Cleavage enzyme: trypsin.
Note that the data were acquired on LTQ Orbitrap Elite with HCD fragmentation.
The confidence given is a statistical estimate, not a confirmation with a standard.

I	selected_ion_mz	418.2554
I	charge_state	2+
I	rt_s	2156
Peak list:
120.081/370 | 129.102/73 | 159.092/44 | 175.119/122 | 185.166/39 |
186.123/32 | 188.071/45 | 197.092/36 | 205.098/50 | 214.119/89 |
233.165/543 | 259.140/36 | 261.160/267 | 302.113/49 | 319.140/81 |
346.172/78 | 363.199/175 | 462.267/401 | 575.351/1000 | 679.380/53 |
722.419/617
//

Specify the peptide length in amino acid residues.
Residue count: 7.

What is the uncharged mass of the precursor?
834.496 Da, from (m/z − 1.00728) × 2.

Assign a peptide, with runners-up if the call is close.
IFLVSTR
Estimated confidence: secure
Other possibilities: none found

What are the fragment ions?
- 175.119: y1
- 363.199: y3
- 462.267: y4
- 575.351: y5
- 722.419: y6
- 261.160: b2
- 259.140: y2-NH3
- 346.172: y3-NH3
- 233.165: a2
- 120.081: immonium F

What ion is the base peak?
mz=575.351; ion=y5; description=the last 5 residues (LVSTR), charge 1+